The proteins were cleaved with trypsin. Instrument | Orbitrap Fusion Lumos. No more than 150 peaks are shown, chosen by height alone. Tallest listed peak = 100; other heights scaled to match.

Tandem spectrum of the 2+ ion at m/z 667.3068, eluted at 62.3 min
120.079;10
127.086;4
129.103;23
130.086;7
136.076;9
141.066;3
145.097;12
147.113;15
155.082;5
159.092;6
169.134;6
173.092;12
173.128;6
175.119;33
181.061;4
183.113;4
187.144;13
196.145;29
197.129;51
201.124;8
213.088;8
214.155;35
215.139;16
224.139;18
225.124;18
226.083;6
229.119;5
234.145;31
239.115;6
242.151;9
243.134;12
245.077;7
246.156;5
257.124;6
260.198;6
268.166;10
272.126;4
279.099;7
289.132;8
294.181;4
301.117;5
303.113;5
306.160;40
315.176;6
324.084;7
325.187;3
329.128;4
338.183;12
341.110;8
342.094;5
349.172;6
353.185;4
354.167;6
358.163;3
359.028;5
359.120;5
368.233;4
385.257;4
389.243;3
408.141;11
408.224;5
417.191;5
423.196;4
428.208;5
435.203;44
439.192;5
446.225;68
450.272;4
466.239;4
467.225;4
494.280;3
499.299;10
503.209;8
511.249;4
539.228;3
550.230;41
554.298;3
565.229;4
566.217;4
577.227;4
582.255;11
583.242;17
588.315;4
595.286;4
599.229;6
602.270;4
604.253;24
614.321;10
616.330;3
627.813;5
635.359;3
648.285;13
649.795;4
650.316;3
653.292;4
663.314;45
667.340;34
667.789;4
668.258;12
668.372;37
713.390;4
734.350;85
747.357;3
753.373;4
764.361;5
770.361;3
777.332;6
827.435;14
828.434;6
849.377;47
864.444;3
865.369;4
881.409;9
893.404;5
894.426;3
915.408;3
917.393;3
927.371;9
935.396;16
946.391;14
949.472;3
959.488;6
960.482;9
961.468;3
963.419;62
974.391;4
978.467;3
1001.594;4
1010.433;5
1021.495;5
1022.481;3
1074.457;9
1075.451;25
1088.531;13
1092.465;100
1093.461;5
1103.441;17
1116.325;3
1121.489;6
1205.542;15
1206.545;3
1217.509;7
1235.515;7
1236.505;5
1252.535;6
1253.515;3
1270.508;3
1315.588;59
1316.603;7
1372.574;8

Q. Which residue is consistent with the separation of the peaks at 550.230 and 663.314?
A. The gap is 113.084, which matches leucine or isoleucine (L/I), residue mass 113.084.

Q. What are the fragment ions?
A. 175.119 [y1 +R]; 306.160 [y2 +M]; 435.203 [y3 +E]; 550.230 [y4 +D]; 663.314 [y5 +L]; 734.350 [y6 +A]; 849.377 [y7 +D]; 963.419 [y8 +N]; 1092.465 [y9 +E]; 1205.542 [y10 +L]; 242.151 [b2 +QL]; 289.132 [y2-NH3]; 417.191 [y3-H2O]; 946.391 [y8-NH3]; 1074.457 [y9-H2O]; 224.139 [b2-H2O]; 225.124 [b2-NH3]; 353.185 [b3-H2O]; 354.167 [b3-NH3]; 467.225 [b4-H2O]; 582.255 [b5-H2O]; 583.242 [b5-NH3]; 653.292 [b6-H2O]; 881.409 [b8-H2O]; 214.155 [a2]; 201.124 [internal LD-CO]; 215.139 [internal LE-CO]; 229.119 [internal LD]; 243.134 [internal LE]; 245.077 [internal DE]; 301.117 [internal NDA]; 341.110 [internal END-H2O]; 358.163 [internal LDE]; 359.120 [internal END]; 1093.461 [y9 M+1]; 1206.545 [y10 M+1]

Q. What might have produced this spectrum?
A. QLENDALDEMR
Reliability: high, 99%

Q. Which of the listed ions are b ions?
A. b2.

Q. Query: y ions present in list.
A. y1, y2, y3, y4, y5, y6, y7, y8, y9 and y10.

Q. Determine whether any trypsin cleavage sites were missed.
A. Count: 0.

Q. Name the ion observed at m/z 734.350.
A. m/z 734.350 is assigned as y6, that is, the last 6 residues (ALDEMR), charge 1+.